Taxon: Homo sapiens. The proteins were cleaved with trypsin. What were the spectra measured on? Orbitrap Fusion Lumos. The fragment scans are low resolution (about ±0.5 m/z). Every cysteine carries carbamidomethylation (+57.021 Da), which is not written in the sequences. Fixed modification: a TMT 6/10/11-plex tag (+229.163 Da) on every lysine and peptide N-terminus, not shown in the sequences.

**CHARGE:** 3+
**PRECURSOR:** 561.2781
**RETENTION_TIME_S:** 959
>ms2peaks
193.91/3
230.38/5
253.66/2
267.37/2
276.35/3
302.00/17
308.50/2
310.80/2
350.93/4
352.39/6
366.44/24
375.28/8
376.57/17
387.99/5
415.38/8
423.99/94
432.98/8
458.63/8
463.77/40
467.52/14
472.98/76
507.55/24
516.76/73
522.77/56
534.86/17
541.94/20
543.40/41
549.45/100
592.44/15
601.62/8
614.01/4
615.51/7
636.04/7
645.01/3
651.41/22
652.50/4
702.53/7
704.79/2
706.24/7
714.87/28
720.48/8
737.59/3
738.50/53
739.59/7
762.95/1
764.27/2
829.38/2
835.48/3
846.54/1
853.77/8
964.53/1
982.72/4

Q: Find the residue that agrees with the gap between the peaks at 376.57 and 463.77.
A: The match is serine (S): gap 87.20, residue mass 87.03.

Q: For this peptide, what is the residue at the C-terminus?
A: The residue is lysine (K).

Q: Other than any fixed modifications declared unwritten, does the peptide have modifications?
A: Yes. To be listed: phosphorylation on S3.

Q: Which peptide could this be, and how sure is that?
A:
1. RFS[Phospho]EDSSTSK (confidence 0.99)

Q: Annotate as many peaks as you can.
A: 376.57 is y1 | 463.77 is y2 | 651.41 is y4 | 738.50 is y5 | 853.77 is y6 | 982.72 is y7 | 193.91 is b1++ | 350.93 is b3++ | 415.38 is b4++ | 472.98 is b5++ | 302.00 is b3-H3PO4++ | 366.44 is b4-H3PO4++ | 846.54 is b5-H3PO4 | 423.99 is b5-H3PO4++ | 467.52 is b6-H3PO4++ | 507.55 is b6-H2O++ | 601.62 is b8-H2O++ | 645.01 is b9-H2O++ | 652.50 is y4 M+1 | 739.59 is y5 M+1

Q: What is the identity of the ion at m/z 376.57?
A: m/z: 376.57 | Ion: y1 | Description: the last residue (K), charge 1+